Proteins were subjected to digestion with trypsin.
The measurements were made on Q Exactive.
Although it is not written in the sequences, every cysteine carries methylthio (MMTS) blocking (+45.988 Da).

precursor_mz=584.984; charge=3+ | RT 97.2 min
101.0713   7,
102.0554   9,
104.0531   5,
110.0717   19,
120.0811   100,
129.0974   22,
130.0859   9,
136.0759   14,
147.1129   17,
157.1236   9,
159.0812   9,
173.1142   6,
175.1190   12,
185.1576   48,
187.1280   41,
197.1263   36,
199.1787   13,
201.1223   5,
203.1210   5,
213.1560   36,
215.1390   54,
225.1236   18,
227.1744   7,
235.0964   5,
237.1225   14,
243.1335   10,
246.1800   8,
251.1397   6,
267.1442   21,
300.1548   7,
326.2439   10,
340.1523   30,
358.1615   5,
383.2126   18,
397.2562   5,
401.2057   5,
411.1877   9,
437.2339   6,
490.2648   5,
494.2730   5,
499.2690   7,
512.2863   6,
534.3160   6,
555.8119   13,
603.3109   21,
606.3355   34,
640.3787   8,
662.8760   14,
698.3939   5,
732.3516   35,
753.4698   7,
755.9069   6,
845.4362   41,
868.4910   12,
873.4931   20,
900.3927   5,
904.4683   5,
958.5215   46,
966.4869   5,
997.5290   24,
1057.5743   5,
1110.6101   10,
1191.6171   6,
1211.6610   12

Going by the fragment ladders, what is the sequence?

The precursor has m/z 584.984 and charge 3+, which gives a neutral mass of 1751.930 Da.

y ladder, read from the C-terminal end, beginning with water plus a proton (19.018):
y1 147.1129: +128.0951 = K
y2 246.1800: +99.0671 = V
y4 512.2863: +266.1063 = a mass that would fit E + H
y5 640.3787: +128.0924 = K
y6 753.4698: +113.0911 = L/I
y7 868.4910: +115.0212 = D
y8 997.5290: +129.0380 = E
y9 1110.6101: +113.0811 = L/I
y10 1211.6610: +101.0509 = T
Mass difference, last y ion to MH+: 541.28 = an unread stretch

b ladder as read from the N-terminus, with a proton (1.007) as the base:
b2 243.1335: +242.1262 = a mass that would fit E + L/I, or K + N
b3 358.1615: +115.0280 = D

b 358.1615 plus y 1211.6610 differs from the neutral mass plus two protons by 184.12 = a mass that would fit A + L/I

These steps get as far as <gap 242.1262>D<gap 184.12>TLEDLK<gap 266.1063>VK, leaving the gaps open. L = Leu or Ile.

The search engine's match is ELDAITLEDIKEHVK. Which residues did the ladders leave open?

242.1262: EL, 242.127 by calculation
184.12: AI, 184.121 by calculation
266.1063: EH, 266.102 by calculation
The whole peptide comes to 1751.931 Da, against 1751.930 measured.

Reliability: very strong, 99%
Peak labels: y1 at 147.11, y2 at 246.18, y4 at 512.29, y5 at 640.38, y6 at 753.47, y7 at 868.49, y8 at 997.53, y8++ at 499.27, y9 at 1110.61, y9++ at 555.81, y10 at 1211.66, y10++ at 606.34, y11++ at 662.88, y12++ at 698.39, y13++ at 755.91, b2 at 243.13, b3 at 358.16, y1-NH3 at 130.09, y4-H2O at 494.27, y8-H2O++ at 490.26, b2-H2O at 225.12, b3-H2O at 340.15, b4-H2O at 411.19, a1 at 102.06, a2 at 215.14, int(LDA) at 300.15, int(DAIT) at 401.21, H immonium at 110.07
Likely interfering peptide: LVILEGELER [z=2] - y1 at 175.12, b3 at 326.24, y5 at 603.31, y6 at 732.35, y7 at 845.44, y8 at 958.52